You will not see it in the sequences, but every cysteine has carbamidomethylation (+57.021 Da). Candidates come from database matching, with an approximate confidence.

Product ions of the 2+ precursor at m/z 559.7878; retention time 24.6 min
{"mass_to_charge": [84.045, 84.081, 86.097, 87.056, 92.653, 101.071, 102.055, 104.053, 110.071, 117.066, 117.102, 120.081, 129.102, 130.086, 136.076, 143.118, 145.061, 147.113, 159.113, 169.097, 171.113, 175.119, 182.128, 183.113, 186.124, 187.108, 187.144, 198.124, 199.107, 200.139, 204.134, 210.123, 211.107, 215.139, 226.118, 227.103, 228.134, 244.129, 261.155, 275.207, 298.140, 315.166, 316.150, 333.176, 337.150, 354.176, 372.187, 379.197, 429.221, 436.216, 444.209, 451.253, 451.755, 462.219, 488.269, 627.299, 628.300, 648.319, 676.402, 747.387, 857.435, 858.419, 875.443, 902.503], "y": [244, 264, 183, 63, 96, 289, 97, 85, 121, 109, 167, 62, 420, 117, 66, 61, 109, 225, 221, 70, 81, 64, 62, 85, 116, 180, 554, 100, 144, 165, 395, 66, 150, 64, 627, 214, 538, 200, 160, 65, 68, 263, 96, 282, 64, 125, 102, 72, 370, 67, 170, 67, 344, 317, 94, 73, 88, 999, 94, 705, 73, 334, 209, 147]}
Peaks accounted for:
ion	m/z
y1	147.113
y2	204.134
y3	333.176
y4	462.219
y6	648.319
y7	747.387
y8	875.443
b2	145.061
b3	244.129
b4	372.187
y1-H2O	129.102
y1-NH3	130.086
y2-H2O	186.124
y2-NH3	187.108
y3-H2O	315.166
y3-NH3	316.150
y4-H2O	444.209
y8-H2O	857.435
y8-NH3	858.419
y8-H2O^2+	429.221
b3-H2O	226.118
b4-H2O	354.176
a2	117.066
VQ-CO internal	200.139
VQ internal	228.134
immonium E-H2O	84.045
immonium K-NH3	84.081
immonium Q	101.071
immonium E	102.055
Best hit: GSVQVSVEEGK - 99%
Modified residues: none | Molecular formula: C46H79N13O19 | Precursor mass error: -0.4 ppm | Bonds covered: 8 of 10

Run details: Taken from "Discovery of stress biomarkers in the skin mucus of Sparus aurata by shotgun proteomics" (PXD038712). Material from Sparus aurata was analysed. Sample conditions: material: skin mucus; treatment: hypoxia. Enzyme: trypsin. Measurements were performed with Q Exactive as the instrument.